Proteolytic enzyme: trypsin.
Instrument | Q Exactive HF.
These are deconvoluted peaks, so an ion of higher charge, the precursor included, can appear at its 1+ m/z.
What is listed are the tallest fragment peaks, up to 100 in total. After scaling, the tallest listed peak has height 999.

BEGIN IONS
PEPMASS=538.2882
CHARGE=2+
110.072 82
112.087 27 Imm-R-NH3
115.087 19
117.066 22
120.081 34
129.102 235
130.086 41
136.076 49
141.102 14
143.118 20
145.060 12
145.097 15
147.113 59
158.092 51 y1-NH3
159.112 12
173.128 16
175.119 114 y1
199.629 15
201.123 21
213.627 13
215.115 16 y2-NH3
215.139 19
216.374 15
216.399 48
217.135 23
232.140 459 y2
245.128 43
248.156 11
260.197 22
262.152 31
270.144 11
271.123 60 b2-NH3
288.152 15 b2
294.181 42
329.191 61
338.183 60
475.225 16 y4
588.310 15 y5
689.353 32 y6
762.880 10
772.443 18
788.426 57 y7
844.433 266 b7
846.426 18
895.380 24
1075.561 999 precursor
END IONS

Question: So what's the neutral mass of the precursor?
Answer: 1074.562 Da, the result of (m/z minus 1.00728) times 2.

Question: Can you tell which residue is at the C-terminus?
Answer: The residue is arginine (R).

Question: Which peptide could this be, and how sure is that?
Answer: MRVTIQDGR
ID confidence: confident, 99%

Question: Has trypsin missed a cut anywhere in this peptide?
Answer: 1 left uncut: after R2.

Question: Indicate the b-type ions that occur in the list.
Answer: b2 and b7.

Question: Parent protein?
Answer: Small nuclear ribonucleoprotein-associated protein (LOC106865937, A0A0Q3S6F6), residues 17 to 25.